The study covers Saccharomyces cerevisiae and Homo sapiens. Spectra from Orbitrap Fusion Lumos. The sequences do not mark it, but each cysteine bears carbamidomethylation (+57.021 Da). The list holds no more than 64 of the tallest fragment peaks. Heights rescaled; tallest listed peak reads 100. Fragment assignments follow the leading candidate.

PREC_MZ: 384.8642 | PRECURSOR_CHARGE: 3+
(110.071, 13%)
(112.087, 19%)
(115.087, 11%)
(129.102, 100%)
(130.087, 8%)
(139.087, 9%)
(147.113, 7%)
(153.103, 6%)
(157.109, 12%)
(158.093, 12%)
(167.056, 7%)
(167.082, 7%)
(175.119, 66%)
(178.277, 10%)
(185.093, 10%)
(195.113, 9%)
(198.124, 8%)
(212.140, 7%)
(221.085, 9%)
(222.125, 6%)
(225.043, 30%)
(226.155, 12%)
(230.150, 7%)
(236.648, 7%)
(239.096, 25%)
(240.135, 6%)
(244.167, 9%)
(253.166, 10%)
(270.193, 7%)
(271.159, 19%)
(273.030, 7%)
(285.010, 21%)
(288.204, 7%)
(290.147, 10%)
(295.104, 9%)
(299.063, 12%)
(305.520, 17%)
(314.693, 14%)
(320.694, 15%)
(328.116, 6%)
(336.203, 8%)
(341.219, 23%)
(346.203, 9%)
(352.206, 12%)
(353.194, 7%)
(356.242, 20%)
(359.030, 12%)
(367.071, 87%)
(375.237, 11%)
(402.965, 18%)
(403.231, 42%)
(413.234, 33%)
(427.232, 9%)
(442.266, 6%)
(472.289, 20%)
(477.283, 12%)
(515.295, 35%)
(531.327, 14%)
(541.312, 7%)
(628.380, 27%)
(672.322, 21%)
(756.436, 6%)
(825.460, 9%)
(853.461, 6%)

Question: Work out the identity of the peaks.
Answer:
| m/z | ion |
|---|---|
| 175.119 | y1 +R |
| 290.147 | y2 +D |
| 403.231 | y3 +L |
| 531.327 | y4 +K |
| 628.380 | y5 +P |
| 314.693 | y5++ |
| 756.436 | y6 +Q |
| 230.150 | b2 +TK |
| 157.109 | y1-H2O |
| 158.093 | y1-NH3 |
| 825.460 | y7-H3PO4 |
| 413.234 | y7-H3PO4++ |
| 477.283 | y8-H3PO4++ |
| 212.140 | b2-H2O |
| 427.232 | b4-H3PO4 |
| 352.206 | p-H3PO4+++ |
| 112.087 | imm R-NH3 |

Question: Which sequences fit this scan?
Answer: TKS(+79.97)QPKLDR
Reliability: 99%

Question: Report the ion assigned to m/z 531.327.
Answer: The peak at m/z 531.327 is assigned to y4, which represents the last 4 residues (KLDR), charge 1+.